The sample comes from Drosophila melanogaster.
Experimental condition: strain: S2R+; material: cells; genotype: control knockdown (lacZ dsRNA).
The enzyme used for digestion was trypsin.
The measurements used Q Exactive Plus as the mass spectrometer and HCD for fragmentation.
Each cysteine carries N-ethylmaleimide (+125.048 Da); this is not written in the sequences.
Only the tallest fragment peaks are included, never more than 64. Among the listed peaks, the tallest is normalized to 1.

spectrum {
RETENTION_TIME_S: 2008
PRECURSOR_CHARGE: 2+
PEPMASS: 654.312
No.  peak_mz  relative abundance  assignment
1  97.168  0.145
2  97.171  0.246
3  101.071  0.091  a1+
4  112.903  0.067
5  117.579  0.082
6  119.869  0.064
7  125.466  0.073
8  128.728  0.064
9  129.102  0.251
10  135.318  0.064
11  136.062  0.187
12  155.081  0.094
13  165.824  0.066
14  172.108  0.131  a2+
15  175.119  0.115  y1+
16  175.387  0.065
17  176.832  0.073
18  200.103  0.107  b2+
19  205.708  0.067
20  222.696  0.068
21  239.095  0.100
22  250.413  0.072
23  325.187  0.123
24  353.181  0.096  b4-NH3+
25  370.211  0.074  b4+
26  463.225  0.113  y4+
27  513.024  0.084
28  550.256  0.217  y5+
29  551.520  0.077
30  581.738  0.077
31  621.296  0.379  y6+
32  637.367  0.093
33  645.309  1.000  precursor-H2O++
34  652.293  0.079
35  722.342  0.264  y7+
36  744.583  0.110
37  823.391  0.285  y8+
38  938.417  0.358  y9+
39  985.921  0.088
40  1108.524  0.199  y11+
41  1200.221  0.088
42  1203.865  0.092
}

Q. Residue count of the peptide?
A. The peptide is 13 residues long.

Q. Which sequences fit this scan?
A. QAGLDTTASSSNR, 99%

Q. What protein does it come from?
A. ATP-dependent DNA helicase Q4 (RecQ4, Q9VSE6), residues 822 to 834 (not unique: other genes encoding it, 1).

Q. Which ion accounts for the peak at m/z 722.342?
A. m/z 722.342 = y7+; the last 7 residues (TASSSNR), charge 1+.